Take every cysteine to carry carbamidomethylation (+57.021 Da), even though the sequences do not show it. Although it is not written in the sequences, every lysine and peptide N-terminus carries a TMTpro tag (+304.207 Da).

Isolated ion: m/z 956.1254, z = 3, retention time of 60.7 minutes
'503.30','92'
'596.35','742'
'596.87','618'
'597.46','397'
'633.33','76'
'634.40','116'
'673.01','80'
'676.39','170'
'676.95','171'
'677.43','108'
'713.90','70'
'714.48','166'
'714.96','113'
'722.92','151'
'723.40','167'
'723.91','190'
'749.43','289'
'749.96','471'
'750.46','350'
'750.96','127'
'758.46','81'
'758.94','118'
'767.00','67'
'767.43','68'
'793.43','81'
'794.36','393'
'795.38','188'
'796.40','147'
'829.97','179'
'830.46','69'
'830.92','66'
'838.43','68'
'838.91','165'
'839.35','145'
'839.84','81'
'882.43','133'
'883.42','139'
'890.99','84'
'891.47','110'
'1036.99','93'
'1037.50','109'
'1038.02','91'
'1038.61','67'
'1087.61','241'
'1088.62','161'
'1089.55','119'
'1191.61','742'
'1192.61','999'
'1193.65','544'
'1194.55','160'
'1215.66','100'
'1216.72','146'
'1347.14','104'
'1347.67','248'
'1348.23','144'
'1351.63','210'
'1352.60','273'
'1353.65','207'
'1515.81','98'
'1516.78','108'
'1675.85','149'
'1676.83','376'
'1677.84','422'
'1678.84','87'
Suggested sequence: TVECPPVQQTACPPDSYETQVR
Chance of being right: 90%
Mods: only the fixed ones
Theoretical neutral mass: 2865.3598 Da
Matched intensity: 33%
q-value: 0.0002
Organism: Homo sapiens
Order not shown by the fragments: T1-E3, P6-V7, Q9-T10, P13-D15, S16-E18, T19-R22
Fragment matches: 503.30 y4 | 882.43 y7 | 1191.61 y10 | 596.35 y10^2 | 1351.63 y11 | 676.39 y11^2 | 634.40 b3 | 794.36 b4 | 891.47 b5 | 1087.61 b7 | 1215.66 b8 | 722.92 b10^2 | 1515.81 b11 | 758.46 b11^2 | 1675.85 b12 | 838.43 b12^2 | 749.43 b11-H2O^2 | 1036.99 y18^2 or b16^2 | 1088.62 b7 iso1 | 1516.78 b11 iso1

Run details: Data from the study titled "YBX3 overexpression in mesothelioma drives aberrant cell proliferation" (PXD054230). Sample: Homo sapiens. The study examines changes in RNA-binding proteins in malignant pleural mesothelioma using orthogonal organic phase separation (OOPS). Interfaces (RNA-bound proteins) and inputs (total proteome) of three patient-derived mesothelioma cell lines and healthy primary control cells grown under standard conditions were TMT-multiplexed and analysed, with each deposited result covering all cell lines. Proteolysis was carried out with trypsin. For these measurements the instrument was Orbitrap Fusion Lumos and fragmentation was done by CID. Low-resolution MS/MS; allow 0.5 m/z on fragment masses.